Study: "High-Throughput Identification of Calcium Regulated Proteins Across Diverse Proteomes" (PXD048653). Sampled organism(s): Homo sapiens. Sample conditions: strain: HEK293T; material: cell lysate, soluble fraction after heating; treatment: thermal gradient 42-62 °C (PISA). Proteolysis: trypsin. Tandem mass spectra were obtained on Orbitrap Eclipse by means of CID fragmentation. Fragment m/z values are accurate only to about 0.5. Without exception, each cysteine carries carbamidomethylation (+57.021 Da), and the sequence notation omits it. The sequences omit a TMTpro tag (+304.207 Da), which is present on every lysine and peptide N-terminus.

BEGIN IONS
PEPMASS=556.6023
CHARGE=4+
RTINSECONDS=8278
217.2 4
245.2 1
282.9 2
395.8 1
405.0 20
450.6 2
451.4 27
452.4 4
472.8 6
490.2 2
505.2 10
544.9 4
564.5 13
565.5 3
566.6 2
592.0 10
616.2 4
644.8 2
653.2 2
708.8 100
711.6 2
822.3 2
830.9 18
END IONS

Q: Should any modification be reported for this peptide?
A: No, none.

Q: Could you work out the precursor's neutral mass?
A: 2222.380 Da. Working: subtract the proton mass 1.00728 from the m/z, then multiply by 4.

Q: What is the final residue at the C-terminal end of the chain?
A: K, lysine.

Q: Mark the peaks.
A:
y1+ 451.4
y2+ 564.5
y3+ 711.6
y4++ 405.0
b9++ 616.2
b11++ 708.8
b13++ 830.9
y1+ iso1 452.4
y2+ iso1 565.5

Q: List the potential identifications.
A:
* VPLALHPVVGQPFLK (0.99)

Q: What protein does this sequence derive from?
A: Cyclin-dependent kinase 12 (CDK12, Q9NYV4), residues 1408 to 1422.

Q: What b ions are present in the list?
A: b9, b11 and b13.